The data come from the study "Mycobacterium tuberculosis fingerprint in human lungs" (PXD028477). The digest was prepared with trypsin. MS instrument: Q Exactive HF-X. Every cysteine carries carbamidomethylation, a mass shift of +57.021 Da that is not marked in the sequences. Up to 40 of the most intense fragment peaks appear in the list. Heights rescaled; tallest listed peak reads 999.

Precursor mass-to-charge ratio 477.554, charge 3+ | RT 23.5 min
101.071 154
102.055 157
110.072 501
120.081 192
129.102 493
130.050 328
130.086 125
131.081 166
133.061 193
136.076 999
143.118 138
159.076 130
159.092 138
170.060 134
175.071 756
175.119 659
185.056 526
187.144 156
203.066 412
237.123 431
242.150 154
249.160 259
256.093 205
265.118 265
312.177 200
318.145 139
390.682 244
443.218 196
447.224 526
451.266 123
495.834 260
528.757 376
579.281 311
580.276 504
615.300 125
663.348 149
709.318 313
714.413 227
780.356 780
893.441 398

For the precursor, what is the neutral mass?
With 1.00728 as the proton mass, (m/z − 1.00728) × 3 = 1429.640 Da.

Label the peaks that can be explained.
y(1) +R 175.119; y(2) +H 312.177; y(3) +M 443.218; y(4) +H 580.276; y(5) +E 709.318; y(6) +A 780.356; y(6)(2+) 390.682; y(7) +L 893.441; y(7)(2+) 447.224; y(8)(2+) +Y 528.757; y(9)(2+) +T 579.281; b(2) +DS 203.066; b(2)-H2O 185.056; b(3)-H2O 256.093; a(2) 175.071; internal-SA-CO 131.081; internal-SA 159.076; internal-TY-CO 237.123; internal-TY 265.118; immonium E 102.055; immonium H 110.072; immonium Y 136.076

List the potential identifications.
DSATYLAEHMHR
Certainty: confident, 99%

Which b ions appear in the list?
b2.

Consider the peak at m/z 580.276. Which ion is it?
The peak at m/z 580.276 is the ion y(4), which here means the last 4 residues (HMHR), charge 1+.

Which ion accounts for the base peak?
The ion at m/z 136.076 is immonium Y, corresponding to the immonium ion of tyrosine.